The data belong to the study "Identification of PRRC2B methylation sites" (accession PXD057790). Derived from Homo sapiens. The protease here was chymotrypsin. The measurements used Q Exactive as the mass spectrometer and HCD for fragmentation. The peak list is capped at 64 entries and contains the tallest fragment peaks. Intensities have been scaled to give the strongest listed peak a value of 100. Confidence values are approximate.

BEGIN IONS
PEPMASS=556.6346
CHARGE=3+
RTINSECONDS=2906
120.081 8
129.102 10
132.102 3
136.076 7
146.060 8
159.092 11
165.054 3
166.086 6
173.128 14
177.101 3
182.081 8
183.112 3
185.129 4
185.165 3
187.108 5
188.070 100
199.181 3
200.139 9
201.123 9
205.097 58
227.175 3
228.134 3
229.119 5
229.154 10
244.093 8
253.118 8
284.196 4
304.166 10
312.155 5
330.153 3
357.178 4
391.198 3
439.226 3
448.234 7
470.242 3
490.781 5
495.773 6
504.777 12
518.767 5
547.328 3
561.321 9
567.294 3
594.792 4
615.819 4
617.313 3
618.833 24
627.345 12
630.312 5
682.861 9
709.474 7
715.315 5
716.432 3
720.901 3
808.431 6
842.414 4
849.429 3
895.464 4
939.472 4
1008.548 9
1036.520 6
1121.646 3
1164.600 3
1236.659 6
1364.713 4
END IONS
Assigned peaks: y1 (205.10); y2 (304.17); b2 (201.12); b7 (808.43); b8 (895.46); b8(2+) (448.23); b9 (1008.55); b9(2+) (504.78); b10(2+) (561.32); b11 (1236.66); b11(2+) (618.83); b12 (1364.71); b12(2+) (682.86); b2-18 (183.11); b8-18(2+) (439.23); b9-18(2+) (495.77); a2 (173.13); internal LDQ (357.18); immonium W (159.09)
Call: SLKVHNESILDQVW
How sure: high
PTMs: none | Chemical formula: C75H118N20O23 | Monoisotopic mass: 1666.8679 Da | Share of listed intensity explained: 39% | Bonds covered: 8 of 13 | Protein: Cell growth-regulating nucleolar protein (LYAR, Q9NX58) | Species: Homo sapiens | Measured neutral mass: 1666.882 Da